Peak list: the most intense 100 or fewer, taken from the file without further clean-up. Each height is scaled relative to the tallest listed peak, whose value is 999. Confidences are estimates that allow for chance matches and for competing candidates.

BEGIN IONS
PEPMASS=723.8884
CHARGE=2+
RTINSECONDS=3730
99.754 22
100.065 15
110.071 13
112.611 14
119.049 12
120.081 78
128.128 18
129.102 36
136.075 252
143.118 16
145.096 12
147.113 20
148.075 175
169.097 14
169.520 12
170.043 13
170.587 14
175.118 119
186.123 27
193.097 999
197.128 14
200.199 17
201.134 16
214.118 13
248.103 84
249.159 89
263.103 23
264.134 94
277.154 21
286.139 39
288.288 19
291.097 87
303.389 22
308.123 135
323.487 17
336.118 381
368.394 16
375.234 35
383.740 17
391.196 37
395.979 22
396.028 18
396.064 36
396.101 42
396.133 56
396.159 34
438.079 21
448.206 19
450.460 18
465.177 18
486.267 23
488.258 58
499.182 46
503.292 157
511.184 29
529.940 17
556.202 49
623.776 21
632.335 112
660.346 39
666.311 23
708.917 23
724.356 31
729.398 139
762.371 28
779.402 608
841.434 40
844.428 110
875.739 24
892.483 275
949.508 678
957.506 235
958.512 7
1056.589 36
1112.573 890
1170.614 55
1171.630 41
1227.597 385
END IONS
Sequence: YLNVLDQIANQR (prob. 0.99)
Modifications: none | Chemical formula: C63H103N19O20 | Error: -0.3 ppm | Intensity explained: 15% | Bond coverage: 7 of 11 | From protein: long-chain-fatty-acid--CoA ligase (A0A3Q0KV18) | Measured neutral mass: 1445.762 Da
Ions assigned: [(136.075, "imm. Y"), (175.118, "y1"), (249.159, "a2"), (277.154, "b2"), (391.196, "b3"), (488.258, "y4"), (729.398, "y6"), (844.428, "y7"), (957.506, "y8"), (958.512, "y8 isotope"), (1056.589, "y9"), (1170.614, "y10")]

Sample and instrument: Sampled organism(s): Schistosoma mansoni. The proteins had been digested by trypsin. Analysis was carried out on Q Exactive HF.